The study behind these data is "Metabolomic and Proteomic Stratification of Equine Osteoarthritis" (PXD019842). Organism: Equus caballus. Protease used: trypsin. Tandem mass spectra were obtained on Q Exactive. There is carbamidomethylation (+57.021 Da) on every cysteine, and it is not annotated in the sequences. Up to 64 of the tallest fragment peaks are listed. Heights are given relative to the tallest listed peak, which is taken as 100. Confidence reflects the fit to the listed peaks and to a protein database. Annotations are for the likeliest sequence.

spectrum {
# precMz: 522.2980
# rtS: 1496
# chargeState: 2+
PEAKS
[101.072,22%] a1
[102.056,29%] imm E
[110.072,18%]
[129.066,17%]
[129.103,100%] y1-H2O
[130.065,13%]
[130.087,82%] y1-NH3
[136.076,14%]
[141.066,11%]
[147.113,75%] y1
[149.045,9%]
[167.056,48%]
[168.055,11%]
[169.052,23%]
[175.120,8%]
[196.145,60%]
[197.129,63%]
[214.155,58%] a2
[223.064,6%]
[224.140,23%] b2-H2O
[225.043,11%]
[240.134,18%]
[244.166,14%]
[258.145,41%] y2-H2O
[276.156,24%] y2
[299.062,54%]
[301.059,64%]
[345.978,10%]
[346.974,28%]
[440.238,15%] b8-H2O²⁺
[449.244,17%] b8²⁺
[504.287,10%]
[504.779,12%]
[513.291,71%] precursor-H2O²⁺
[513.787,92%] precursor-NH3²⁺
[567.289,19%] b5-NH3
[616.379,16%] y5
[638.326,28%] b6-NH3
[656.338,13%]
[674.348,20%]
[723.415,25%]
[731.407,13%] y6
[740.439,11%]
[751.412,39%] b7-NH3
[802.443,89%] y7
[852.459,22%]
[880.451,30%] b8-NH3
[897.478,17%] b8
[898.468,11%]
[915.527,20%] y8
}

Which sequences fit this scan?
- QLADRALEK | 99%

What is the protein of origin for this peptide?
Histidine-rich glycoprotein (hrg, A0A915VF08), residues 159 to 167.

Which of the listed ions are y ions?
y1, y2, y5, y6, y7 and y8.

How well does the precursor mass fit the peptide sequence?
+4.2 ppm, based on a calculated m/z of 522.2958.